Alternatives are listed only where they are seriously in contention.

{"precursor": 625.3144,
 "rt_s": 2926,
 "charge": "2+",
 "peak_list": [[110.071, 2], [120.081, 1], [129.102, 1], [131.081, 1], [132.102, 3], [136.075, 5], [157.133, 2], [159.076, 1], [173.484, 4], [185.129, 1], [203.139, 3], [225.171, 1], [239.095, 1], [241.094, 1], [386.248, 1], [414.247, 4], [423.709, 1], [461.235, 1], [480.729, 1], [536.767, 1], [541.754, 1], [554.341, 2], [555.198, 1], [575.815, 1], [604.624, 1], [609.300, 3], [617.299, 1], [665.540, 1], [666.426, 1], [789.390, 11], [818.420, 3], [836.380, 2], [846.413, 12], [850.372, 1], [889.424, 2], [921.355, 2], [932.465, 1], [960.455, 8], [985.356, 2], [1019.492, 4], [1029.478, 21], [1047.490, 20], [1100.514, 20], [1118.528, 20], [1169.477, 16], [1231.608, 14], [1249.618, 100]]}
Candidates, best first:
* RLGSPDYGNSAL (very high)
Modified residues: none
Bonds covered: 6 of 11
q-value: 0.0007
Protein match: Nuclear mitotic apparatus protein 1 (NUMA1, Q14980)
Order not fixed by the main ion series: R1-S4, P5-Y7
Peak assignments:
131.081 → int(SA-CO)
132.102 → y1
136.075 → immonium Y
159.076 → int(SA)
185.129 → y2-H2O
203.139 → y2
386.248 → a4
414.247 → b4
423.709 → b8++
461.235 → y5
480.729 → b9++
609.300 → b6-NH3
789.390 → b7
818.420 → a8
836.380 → y8
846.413 → b8
932.465 → a9
960.455 → b9
1019.492 → a10
1029.478 → b10-H2O
1047.490 → b10
1100.514 → b11-H2O
1118.528 → b11
1249.618 → p

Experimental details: Source organism: Homo sapiens. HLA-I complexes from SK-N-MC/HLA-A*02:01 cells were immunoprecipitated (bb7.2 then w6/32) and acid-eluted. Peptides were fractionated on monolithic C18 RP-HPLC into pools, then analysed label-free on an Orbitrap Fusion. Experimental condition: run type: fraction series; strain: SK-N-MC expressing HLA-A*02:01; material: cells; health: Ewing sarcoma; treatment: untreated; extract: HLA class I peptides (bb7.2 immunoprecipitation); fraction: 6. No protease was added before measurement. Tandem mass spectra were obtained on Orbitrap Fusion.